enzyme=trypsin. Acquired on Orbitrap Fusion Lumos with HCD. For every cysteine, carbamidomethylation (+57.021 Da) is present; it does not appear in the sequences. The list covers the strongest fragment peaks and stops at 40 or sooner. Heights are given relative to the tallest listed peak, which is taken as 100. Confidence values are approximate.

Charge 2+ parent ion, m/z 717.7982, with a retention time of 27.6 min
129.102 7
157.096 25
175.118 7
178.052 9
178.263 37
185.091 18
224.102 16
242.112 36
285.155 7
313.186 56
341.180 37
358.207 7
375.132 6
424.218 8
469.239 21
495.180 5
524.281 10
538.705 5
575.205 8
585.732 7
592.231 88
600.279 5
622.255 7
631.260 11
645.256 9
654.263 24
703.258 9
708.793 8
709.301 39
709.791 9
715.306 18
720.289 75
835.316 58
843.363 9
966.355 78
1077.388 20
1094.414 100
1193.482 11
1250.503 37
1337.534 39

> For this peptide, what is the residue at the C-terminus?
It is arginine (R).

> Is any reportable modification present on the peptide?
No modification to report.

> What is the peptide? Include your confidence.
PSGVQMDQPCCR (99%)

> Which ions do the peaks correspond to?
157.096 = a2, 175.118 = y1, 185.091 = b2, 224.102 = b3-H2O, 242.112 = b3, 285.155 = int(GVQ), 313.186 = a4, 341.180 = b4, 375.132 = int(QMD), 469.239 = b5, 495.180 = y3, 538.705 = y8-H2O^2+, 575.205 = y4-NH3, 592.231 = y4, 600.279 = b6, 703.258 = y5-NH3, 708.793 = precursor-H2O^2+, 715.306 = b7, 720.289 = y5, 835.316 = y6, 843.363 = b8, 966.355 = y7, 1077.388 = y8-NH3, 1094.414 = y8, 1193.482 = y9, 1250.503 = y10, 1337.534 = y11

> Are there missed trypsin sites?
Missed sites: 0.

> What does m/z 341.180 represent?
At m/z 341.180 the ion is b4, which denotes the first 4 residues (PSGV), charge 1+.

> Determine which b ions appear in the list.
b2, b3, b4, b5, b6, b7 and b8.